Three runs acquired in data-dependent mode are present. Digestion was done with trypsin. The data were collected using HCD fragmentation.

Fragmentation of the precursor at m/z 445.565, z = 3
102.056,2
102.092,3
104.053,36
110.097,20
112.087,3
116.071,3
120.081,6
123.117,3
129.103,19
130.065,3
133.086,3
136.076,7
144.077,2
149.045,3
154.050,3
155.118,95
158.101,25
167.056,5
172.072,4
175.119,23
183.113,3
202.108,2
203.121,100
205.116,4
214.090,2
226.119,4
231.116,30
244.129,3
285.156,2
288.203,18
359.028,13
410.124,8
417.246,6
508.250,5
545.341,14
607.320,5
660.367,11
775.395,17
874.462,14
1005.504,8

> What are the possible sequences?
VMVMVDDKELR
Conf.: 0.99

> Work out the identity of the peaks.
| m/z | ion |
|---|---|
| 175.119 | y1 |
| 288.203 | y2 |
| 417.246 | y3 |
| 545.341 | y4 |
| 660.367 | y5 |
| 775.395 | y6 |
| 874.462 | y7 |
| 1005.504 | y8 |
| 231.116 | b2 |
| 203.121 | a2 |
| 244.129 | int DK |
| 102.056 | immonium E |
| 104.053 | immonium M |
| 112.087 | immonium R-NH3 |

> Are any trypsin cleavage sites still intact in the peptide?
Missed cleavage count: 1; located after K8.